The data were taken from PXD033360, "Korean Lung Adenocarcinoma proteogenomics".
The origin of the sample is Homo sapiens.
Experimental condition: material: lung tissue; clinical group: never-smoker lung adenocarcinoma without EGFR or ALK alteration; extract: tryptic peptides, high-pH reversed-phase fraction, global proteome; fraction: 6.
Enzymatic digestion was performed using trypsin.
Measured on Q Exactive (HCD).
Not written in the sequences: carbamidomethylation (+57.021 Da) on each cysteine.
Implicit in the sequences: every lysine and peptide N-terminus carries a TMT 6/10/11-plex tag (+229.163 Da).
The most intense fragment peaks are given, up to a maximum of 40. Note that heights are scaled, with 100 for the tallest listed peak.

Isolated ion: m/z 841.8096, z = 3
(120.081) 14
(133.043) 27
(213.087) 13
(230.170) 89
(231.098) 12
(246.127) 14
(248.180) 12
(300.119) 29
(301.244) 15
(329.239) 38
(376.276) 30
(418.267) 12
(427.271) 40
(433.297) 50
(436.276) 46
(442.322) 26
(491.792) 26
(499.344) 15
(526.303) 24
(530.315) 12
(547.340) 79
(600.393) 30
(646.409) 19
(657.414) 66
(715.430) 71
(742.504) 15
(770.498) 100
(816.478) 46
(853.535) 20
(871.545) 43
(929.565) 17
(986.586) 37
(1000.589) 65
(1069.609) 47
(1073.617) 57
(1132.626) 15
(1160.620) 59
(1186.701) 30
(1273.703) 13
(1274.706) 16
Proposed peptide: VLGTGLTECILSGIM(ox)SVNGK - 0.90
Mass error: +8.6 ppm
Explained intensity: 81%
Cleavages seen: 14 of 19
Neutral mass: 2522.407 Da
Peptide ends: one end was not made by the enzyme
Stretches of unproven order: L11-S16
Annotation:
133.043: immonium C(cam)
213.087: internal-TE-H2O
230.170: cleaved tag
231.098: internal-TE
301.244: a1
329.239: b1
376.276: y1
433.297: y2
442.322: b2
499.344: b3
530.315: y3-NH3
547.340: y3
600.393: b4
646.409: y4
657.414: b5
715.430: y5-H2O
742.504: a6
770.498: b6
816.478: y6-CH4SO
853.535: b7-H2O
871.545: b7
929.565: y7-CH4SO
986.586: y8-CH4SO
1000.589: b8
1073.617: y9-CH4SO
1132.626: a9
1160.620: b9
1186.701: y10-CH4SO
1273.703: b10
1274.706: b10 isotope